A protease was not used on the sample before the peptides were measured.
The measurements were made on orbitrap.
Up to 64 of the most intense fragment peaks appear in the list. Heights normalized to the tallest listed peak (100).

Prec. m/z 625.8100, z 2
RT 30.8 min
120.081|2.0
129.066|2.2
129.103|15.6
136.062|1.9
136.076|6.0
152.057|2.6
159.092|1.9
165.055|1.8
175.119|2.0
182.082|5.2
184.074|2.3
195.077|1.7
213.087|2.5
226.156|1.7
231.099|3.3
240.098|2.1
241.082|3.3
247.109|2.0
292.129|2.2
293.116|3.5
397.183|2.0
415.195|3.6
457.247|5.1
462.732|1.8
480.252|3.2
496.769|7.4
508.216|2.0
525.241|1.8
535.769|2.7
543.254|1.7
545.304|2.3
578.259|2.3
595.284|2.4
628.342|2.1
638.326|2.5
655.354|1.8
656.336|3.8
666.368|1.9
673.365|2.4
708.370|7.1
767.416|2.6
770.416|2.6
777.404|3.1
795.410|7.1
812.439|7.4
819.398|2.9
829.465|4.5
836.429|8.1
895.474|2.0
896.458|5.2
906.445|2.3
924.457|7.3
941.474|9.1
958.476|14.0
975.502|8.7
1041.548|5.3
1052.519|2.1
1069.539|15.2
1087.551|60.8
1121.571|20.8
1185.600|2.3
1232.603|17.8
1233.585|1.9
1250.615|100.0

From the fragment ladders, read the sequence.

Taking the precursor at m/z 625.8100 with its charge of 2+, we get a neutral mass of 1249.605 Da.

y series from the C-terminal end, starting value H2O + H+ (19.018):
y1 182.082: +163.064 = Y
y 595.284: +413.202 = an unassigned stretch
y 708.370: +113.086 = L/I
y 836.429: +128.059 = Q
y 1121.571: +285.142 = maybe E + R, or V + W; order not shown
Subtract the last y ion from the whole peptide (MH+): 129.04 = E

b series, N-terminal end first, starting from the mass of a proton (1.007):
b 415.195: +414.188 = an unassigned stretch
b 543.254: +128.059 = Q
b 656.336: +113.082 = L/I
b 812.439: +156.103 = R
b 941.474: +129.035 = E
b 1069.539: +128.065 = Q
Last b -> MH+ - H2O (whole peptide): 163.06 = Y

These singly charged ions give only part of the sequence: E<285.142>QLREQY. Mass does not tell L from I, so L stands for either.

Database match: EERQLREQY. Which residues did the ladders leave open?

ER weighs 285.144, for the gap of 285.142.
The peptide's calculated mass is 1249.605 Da.

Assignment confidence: almost certain
Annotated peaks: 136.076 [Y immonium], 182.082 [y1], 231.099 [a2], 241.082 [b2-H2O], 292.129 [y2-H2O], 293.116 [y2-NH3], 397.183 [b3-H2O], 415.195 [b3], 462.732 [b7-NH3++], 496.769 [y7++], 525.241 [b4-H2O], 543.254 [b4], 578.259 [y4-NH3], 595.284 [y4], 628.342 [a5], 638.326 [b5-H2O], 656.336 [b5], 708.370 [y5], 795.410 [b6-NH3], 812.439 [b6], 819.398 [y6-NH3], 836.429 [y6], 924.457 [b7-NH3], 941.474 [b7], 975.502 [y7-NH3], 1041.548 [a8], 1052.519 [b8-NH3], 1069.539 [b8], 1121.571 [y8], 1250.615 [prec]